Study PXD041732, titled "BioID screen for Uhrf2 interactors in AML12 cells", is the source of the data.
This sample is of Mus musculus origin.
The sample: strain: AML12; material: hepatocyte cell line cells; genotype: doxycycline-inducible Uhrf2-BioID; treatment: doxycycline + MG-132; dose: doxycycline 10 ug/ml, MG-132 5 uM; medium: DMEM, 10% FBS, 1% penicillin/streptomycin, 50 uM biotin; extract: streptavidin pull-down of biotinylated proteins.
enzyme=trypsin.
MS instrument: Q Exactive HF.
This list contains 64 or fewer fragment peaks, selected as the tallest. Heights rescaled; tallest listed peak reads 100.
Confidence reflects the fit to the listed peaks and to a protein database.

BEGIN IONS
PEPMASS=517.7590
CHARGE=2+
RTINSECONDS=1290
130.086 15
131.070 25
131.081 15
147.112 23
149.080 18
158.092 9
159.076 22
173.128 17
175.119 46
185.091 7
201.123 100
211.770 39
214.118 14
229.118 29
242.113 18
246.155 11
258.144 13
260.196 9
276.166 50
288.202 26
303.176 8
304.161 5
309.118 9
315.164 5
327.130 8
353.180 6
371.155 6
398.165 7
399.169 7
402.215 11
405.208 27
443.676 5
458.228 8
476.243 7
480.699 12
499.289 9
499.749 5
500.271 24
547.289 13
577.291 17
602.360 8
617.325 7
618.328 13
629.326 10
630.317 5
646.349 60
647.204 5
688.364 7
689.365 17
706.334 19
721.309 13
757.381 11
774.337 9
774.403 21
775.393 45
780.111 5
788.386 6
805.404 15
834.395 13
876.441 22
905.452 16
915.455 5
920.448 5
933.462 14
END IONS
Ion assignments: {"a2": 131.08, "y1-NH3": 158.09, "b2": 159.08, "y1": 175.12, "b3-H2O": 242.11, "y2": 276.17, "y5-NH3²⁺": 315.16, "b4-H2O": 371.16, "y3": 405.21, "y8-H2O²⁺": 458.23, "y5-NH3": 629.33, "y5": 646.35, "y6-H2O": 757.38, "y6": 775.39, "y7": 876.44, "y8-H2O": 915.46, "y8": 933.46}
Proposed sequence: TGTEQLETR (99%)
Precursor error: -0.5 ppm; Matched intensity: 35%; Protein match: Breast cancer type 1 susceptibility protein homolog (Brca1, P48754); Order taken from the database: Q5-L6